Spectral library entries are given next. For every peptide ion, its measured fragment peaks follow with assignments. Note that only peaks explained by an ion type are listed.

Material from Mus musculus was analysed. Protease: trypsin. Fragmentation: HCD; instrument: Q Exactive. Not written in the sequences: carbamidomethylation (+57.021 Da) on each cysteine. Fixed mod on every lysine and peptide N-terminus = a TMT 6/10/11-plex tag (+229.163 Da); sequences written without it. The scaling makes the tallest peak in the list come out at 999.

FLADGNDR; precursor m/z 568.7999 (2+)
<peaks>
    "962.482","75" b7
    "847.453","38" b6
    "760.358","67" y7
    "733.409","54" b5
    "676.387","342" b4
    "647.275","57" y6
    "576.237","31" y5
    "561.361","153" b3
    "559.210","28" y5-NH3
    "490.323","282" b2
    "462.327","63" a2
    "461.211","843" y4
    "444.183","78" y4-NH3
    "377.239","385" b1
    "349.244","158" a1
    "290.146","42" y2
    "273.120","97" y2-NH3
    "230.170","869" cleaved tag
    "175.119","999" y1
    "172.072","29" int. GN
    "158.093","165" y1-NH3
    "157.108","33" y1-H2O
    "120.081","68" imm. F
    "112.087","140" imm. R-NH3
</peaks>
Probability: 0.99

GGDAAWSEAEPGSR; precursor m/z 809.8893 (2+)
<peaks>
    "1203.551","109" b10
    "1160.532","177" y11
    "1089.488","43" y10
    "1074.503","78" b9
    "1018.459","86" y9
    "1003.466","128" b8
    "985.455","29" b8-H2O
    "874.425","44" b7
    "832.380","44" y8
    "787.395","150" b6
    "759.397","25" a6
    "616.305","162" y6
    "601.314","354" b5
    "573.317","140" a5
    "530.276","236" b4
    "459.240","710" b3
    "416.225","999" y4
    "399.199","269" y4-NH3
    "398.214","47" y4-H2O
    "344.214","47" b2
    "316.218","29" a2
    "287.192","87" b1
    "259.197","28" a1
    "242.114","36" int. PGS
    "230.170","640" cleaved tag
    "175.119","322" y1
    "159.092","27" imm. W
    "158.093","39" y1-NH3
    "157.108","25" y1-H2O
    "155.081","41" int. PG
    "112.088","28" imm. R-NH3
    "102.055","30" imm. E
</peaks>
Probability: 0.99

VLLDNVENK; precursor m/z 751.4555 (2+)
<peaks>
    "1173.673","59" y8
    "1060.583","51" y7
    "1012.592","35" b7
    "947.501","67" y6
    "883.543","50" b6
    "855.551","24" a6
    "832.475","130" y5
    "815.446","22" y5-NH3
    "784.477","90" b5
    "742.944","25" precursor-NH3^2
    "718.430","34" y4
    "670.434","215" b4
    "619.362","121" y3
    "601.351","21" y3-H2O
    "555.408","86" b3
    "527.410","15" a3
    "490.320","151" y2
    "473.293","42" y2-NH3
    "442.323","247" b2
    "414.329","33" a2
    "376.276","169" y1
    "343.161","17" int. LDN
    "329.239","390" b1
    "329.147","10" int. DNV
    "301.244","245" a1
    "230.171","999" cleaved tag
    "102.056","19" imm. E
</peaks>
Probability: 0.99

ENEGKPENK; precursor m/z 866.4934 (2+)
<peaks>
    "1016.581","235" b5
    "988.582","86" a5
    "858.486","142" precursor-NH3^2 M+1
    "857.987","106" precursor-NH3^2
    "857.484","29" precursor-H2O^2
    "716.413","501" y4
    "687.391","76" y8^2
    "659.322","38" b4
    "602.300","156" b3
    "574.303","97" a3
    "566.351","103" y6^2 M+1
    "565.851","91" y6^2
    "490.319","205" y2
    "473.256","85" b2
    "376.275","178" y1
    "359.213","176" b1
    "331.218","123" a1
    "230.170","999" cleaved tag
</peaks>
Probability: 0.99

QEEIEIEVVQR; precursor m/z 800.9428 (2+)
<peaks>
    "1243.651","139" y10
    "1114.609","53" y9
    "1100.569","376" b7
    "985.568","115" y8
    "971.523","187" b6
    "872.485","57" y7
    "858.441","566" b5
    "792.432","117" precursor-NH3^2
    "743.442","241" y6
    "729.398","218" b4
    "701.401","53" a4
    "630.355","98" y5
    "616.315","538" b3
    "588.320","57" a3
    "501.316","297" y4
    "487.272","347" b2
    "459.278","133" a2
    "385.220","99" y3-NH3
    "372.177","47" int. EEI
    "358.229","436" b1
    "354.166","51" int. EEI-H2O
    "342.203","54" int. IEV
    "330.234","285" a1
    "303.178","100" y2
    "286.151","235" y2-NH3
    "243.134","165" int. EI
    "230.171","999" cleaved tag
    "229.119","48" int. EV
    "228.135","53" int. VQ
    "175.119","566" y1
    "158.092","104" y1-NH3
    "112.087","46" imm. R-NH3
    "102.056","90" imm. E
</peaks>
Probability: 0.99

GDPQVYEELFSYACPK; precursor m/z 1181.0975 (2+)
<peaks>
    "1260.631","23" b9
    "1214.642","11" y8
    "1147.547","46" b8
    "1101.562","21" y7
    "1018.506","41" b7
    "954.493","45" y6
    "889.461","51" b6
    "867.460","30" y5
    "746.334","14" int. PQVYEE
    "726.398","116" b5
    "704.396","71" y4
    "698.404","86" a5
    "633.359","91" y3
    "627.330","182" b4
    "616.331","14" y3-NH3
    "615.348","12" y3-H2O
    "599.335","75" a4
    "499.271","19" b3
    "473.329","524" y2
    "422.156","31" int. YEE
    "402.219","999" b2
    "376.276","194" y1
    "325.187","34" int. PQV
    "293.113","32" int. YE
    "287.192","125" b1
    "265.118","11" int. YE-CO
    "259.197","50" a1
    "259.093","17" int. EE
    "230.170","457" cleaved tag
    "226.119","70" int. PQ
    "136.076","62" imm. Y
    "133.043","11" imm. C(cam)
    "120.081","36" imm. F
</peaks>
Probability: 0.99